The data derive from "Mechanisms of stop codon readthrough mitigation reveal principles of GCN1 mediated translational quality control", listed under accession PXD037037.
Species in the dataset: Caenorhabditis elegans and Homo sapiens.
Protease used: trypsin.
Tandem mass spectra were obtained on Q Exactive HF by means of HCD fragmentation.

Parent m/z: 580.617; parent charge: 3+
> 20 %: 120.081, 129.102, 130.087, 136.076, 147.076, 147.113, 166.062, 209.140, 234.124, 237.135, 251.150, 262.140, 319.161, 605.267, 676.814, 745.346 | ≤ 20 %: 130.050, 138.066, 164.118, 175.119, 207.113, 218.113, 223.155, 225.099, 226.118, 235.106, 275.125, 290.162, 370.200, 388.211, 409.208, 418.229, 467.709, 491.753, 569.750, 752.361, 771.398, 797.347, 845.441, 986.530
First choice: HVAYAESHDQALVGDK
P(correct): 0.99
Calculated monoisotopic mass: 1738.8275 Da
Cleavages seen: 9 of 15
Protein: 1,4-alpha-glucan branching enzyme (CELE_T04A8.7, Q22137)
Organism: Caenorhabditis elegans
Residues whose order the peaks leave open: H1-V2, A3-S7, D9-Q10
Identified fragments: 129.102 y1-18; 130.087 y1-17; 136.076 imm(Y); 147.113 y1; 207.113 internal AY-28; 209.140 a2; 225.099 internal SH; 235.106 internal AY; 237.135 b2; 262.140 y2; 290.162 b3-18; 319.161 y3; 418.229 y4; 491.753 y9^2+; 569.750 b10^2+; 605.267 b11^2+; 752.361 y14^2+; 845.441 y8